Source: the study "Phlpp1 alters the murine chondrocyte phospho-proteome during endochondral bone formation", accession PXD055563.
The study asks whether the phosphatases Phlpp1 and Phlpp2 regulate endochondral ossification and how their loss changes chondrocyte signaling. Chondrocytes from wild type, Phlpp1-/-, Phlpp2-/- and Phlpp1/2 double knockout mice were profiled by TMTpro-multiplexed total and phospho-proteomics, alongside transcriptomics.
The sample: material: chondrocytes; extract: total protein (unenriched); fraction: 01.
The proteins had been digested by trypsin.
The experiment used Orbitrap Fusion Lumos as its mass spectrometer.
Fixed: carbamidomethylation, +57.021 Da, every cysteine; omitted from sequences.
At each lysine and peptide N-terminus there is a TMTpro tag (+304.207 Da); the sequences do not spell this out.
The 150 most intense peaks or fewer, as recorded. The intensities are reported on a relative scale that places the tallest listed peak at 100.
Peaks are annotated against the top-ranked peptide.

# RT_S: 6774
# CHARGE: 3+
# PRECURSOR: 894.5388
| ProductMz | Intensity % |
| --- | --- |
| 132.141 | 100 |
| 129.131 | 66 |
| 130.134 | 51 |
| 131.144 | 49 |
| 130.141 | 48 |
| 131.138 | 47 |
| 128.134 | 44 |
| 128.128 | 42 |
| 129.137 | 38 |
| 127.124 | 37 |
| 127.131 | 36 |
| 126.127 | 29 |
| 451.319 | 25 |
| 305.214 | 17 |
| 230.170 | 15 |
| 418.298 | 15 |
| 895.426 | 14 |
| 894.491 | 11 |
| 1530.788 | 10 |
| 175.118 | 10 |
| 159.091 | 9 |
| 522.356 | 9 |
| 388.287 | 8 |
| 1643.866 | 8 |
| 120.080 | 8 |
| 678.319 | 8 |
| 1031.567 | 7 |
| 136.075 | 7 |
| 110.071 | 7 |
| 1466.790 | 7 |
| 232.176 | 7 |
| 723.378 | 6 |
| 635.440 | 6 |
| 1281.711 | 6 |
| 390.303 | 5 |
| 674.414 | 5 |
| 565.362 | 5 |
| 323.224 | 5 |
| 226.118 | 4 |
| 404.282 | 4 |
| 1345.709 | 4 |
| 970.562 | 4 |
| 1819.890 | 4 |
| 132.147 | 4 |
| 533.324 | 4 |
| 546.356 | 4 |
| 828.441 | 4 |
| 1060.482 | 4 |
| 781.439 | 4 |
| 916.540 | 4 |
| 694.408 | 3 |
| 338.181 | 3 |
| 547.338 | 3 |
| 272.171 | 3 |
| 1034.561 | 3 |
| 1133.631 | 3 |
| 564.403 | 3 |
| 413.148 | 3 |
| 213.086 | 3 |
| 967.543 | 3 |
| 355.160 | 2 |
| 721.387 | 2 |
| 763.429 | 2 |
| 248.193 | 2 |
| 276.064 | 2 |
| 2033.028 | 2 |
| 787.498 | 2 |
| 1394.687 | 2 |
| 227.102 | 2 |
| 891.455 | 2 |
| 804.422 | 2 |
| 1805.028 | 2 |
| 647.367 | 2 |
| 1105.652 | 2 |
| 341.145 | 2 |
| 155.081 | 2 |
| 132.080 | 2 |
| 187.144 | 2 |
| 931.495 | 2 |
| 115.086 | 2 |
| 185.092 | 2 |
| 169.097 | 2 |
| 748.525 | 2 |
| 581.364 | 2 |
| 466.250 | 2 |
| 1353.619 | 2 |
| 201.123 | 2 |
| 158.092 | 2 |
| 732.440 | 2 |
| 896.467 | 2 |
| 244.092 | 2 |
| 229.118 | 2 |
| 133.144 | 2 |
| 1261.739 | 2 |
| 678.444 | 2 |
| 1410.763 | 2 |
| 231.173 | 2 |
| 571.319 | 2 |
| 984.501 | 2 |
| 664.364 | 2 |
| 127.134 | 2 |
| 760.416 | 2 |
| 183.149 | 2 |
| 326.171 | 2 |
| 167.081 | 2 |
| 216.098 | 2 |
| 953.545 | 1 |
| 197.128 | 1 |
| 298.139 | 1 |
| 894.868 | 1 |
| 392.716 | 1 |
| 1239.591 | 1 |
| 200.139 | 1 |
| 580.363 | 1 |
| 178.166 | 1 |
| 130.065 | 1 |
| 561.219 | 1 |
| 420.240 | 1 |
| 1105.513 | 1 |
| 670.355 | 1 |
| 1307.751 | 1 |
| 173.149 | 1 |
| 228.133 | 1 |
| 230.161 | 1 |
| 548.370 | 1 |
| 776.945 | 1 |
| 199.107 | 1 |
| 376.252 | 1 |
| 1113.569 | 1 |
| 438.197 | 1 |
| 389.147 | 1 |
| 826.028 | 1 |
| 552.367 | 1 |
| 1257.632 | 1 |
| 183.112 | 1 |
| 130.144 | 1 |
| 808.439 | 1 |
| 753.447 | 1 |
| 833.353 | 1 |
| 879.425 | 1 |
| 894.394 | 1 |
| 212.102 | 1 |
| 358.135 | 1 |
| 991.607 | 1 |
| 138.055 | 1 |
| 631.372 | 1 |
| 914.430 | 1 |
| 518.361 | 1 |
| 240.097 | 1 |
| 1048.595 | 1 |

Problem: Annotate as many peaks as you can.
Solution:
y1 +K	451.319
y2 +A	522.356
y3 +L	635.440
y4 +L	748.525
y6 +NE	991.607
y7 +N	1105.652
y9²⁺ +KL	826.028
b1 +L	418.298
b2 +Q	546.356
b3 +Q	674.414
b4 +L	787.498
b5 +E	916.540
b6 +D	1031.567
b7²⁺ +K	732.440
b10 +LNN	1805.028
b11²⁺ +E	967.543
a1	390.303
a2	518.361
NNE internal	358.135
intact tag	305.214
reporter ion	126.127
reporter ion	127.124
reporter ion	127.131
reporter ion	127.134
reporter ion	128.128
reporter ion	128.134
reporter ion	129.131
reporter ion	129.137
reporter ion	130.134
reporter ion	130.141
reporter ion	130.144
reporter ion	131.138
reporter ion	131.144
reporter ion	132.141
reporter ion	132.147
reporter ion	133.144

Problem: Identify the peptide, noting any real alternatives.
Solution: LQQLEDKLNNELLAK 99%
Looks chimeric with: DYLGDFIEHYAQLGPSQPPDLAQAQDEPR/4 at m/z 894.44, with y1 175.118, y2 272.171, y8 914.430, y11 1239.591, b8 1257.632, b9 1394.687